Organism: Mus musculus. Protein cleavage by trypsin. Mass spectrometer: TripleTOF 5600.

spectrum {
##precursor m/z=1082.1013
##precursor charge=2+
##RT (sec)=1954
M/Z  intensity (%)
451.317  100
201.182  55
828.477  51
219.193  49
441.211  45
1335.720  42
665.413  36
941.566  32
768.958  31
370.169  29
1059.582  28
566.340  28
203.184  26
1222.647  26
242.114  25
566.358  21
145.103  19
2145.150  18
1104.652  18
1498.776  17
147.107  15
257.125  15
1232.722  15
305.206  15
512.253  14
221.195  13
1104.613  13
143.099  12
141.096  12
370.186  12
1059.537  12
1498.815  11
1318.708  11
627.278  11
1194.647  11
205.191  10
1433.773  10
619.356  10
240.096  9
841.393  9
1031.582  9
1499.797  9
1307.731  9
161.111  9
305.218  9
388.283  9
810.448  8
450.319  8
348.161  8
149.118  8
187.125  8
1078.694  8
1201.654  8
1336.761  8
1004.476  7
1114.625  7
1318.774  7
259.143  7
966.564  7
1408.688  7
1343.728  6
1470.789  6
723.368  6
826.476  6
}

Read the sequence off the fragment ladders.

The 2+ precursor at m/z 1082.1013 corresponds to a neutral mass of 2162.188 Da.

y series, C-terminal end first, starting from the mass of water plus a proton (19.018):
y1 451.317: +432.299 = K(+304.21)
y2 566.340: +115.023 = D
y3 665.413: +99.073 = V
y4 828.477: +163.064 = Y
y5 941.566: +113.089 = L/I
y6 1104.613: +163.047 = Y
MH+ - last y ion: 1058.58 = residues left unassigned

b ladder as read from the N-terminus, with a proton (1.007) as the base:
b 242.114: +241.107 = residues left unassigned
b 370.169: +128.055 = Q
b 441.211: +71.042 = A
b 512.253: +71.042 = A
b 627.278: +115.025 = D
b 1059.582: +432.304 = K(+304.21)
b 1222.647: +163.065 = Y
b 1335.720: +113.073 = L/I
b 1498.776: +163.056 = Y
Subtracting water and the last b ion from MH+: 646.41 = residues left unassigned

Combined: [241.107]QAADK[iTRAQ8plex]YLYVDK[iTRAQ8plex]. These steps give only the mass of each gap. Mass does not tell L from I, so L stands for either.

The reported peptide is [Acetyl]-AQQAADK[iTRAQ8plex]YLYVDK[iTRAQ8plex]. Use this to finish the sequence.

Gap 241.107 -> [Acetyl]-AQ (241.106)
The whole peptide comes to 2162.183 Da, against 2162.188 measured.

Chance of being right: 99%
Interpreted peaks: 451.317 = y(1), 828.477 = y(4), 441.211 = b(4), 1335.720 = b(9), 665.413 = y(3), 941.566 = y(5), 768.958 = y(7)²⁺, 370.169 = b(3), 1059.582 = b(7), 566.340 = y(2), 1222.647 = b(8), 242.114 = b(2), 1498.776 = b(10), 257.125 = int(QQ), 512.253 = b(5), 1104.613 = y(6), 1318.708 = b(9)-NH3, 627.278 = b(6), 1194.647 = a(8), 1031.582 = a(7), 1307.731 = a(9), 1470.789 = a(10), 826.476 = y(8)²⁺